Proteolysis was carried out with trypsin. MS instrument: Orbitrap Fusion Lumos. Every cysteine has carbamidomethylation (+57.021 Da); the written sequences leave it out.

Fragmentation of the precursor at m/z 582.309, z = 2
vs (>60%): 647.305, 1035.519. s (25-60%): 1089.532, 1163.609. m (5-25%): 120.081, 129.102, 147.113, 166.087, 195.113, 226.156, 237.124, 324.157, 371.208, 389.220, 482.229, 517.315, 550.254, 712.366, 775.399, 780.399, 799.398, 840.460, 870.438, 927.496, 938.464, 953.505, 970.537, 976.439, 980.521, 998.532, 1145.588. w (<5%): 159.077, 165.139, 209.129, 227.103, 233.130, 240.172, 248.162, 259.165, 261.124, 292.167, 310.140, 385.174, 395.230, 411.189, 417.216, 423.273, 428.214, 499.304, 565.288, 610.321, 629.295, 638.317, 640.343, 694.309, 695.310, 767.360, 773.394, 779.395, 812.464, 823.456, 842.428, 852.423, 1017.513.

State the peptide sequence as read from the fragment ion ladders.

At charge 2+, a precursor m/z of 582.309 gives a neutral mass of 1162.603 Da.

y ions: C-terminus first, starting mass water plus a proton (19.018):
y1 166.087: +147.069 = F
y2 237.124: +71.037 = A
y3 324.157: +87.033 = S
y5 550.254: +226.097 = tentatively E + P, order unknown
y6 647.305: +97.051 = P
y7 775.399: +128.094 = K
y8 938.464: +163.065 = Y
y9 1035.519: +97.055 = P
MH+ - last y ion: 128.09 = K

With a proton (1.007) as the starting point, the b ladder from the N-terminus reads:
b2 226.156: +225.149 = tentatively K + P, order unknown
b3 389.220: +163.064 = Y
b4 517.315: +128.095 = K
b? 840.460: +323.145 = tentatively H + W, order unknown
b? 927.496: +87.036 = S
b? 998.532: +71.036 = A
From the final b ion to the whole peptide (MH+ minus water): 147.07 = F

Sequence with mass gaps: KPYKP(226.097 Da)SAF.

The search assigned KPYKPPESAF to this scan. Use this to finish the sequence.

226.097: PE, 226.095 by calculation
The peptide's calculated mass is 1162.602 Da.

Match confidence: firm
Peaks accounted for: 166.087 is y1+, 237.124 is y2+, 324.157 is y3+, 550.254 is y5+, 647.305 is y6+, 775.399 is y7+, 938.464 is y8+, 1035.519 is y9+, 226.156 is b2+, 389.220 is b3+, 517.315 is b4+, 840.460 is b7+, 927.496 is b8+, 998.532 is b9+, 629.295 is y6-H2O+, 1017.513 is y9-H2O+, 209.129 is b2-NH3+, 371.208 is b3-H2O+, 499.304 is b4-H2O+, 980.521 is b9-H2O+, 812.464 is a7+, 970.537 is a9+, 1163.609 is parent+, 159.077 is int(SA), 195.113 is int(PP), 227.103 is int(PE), 233.130 is int(PY-CO), 261.124 is int(PY), 292.167 is int(YK), 385.174 is int(PESA), 411.189 is int(PPES), 482.229 is int(PPESA), 712.366 is int(PYKPPE), 120.081 is Imm-F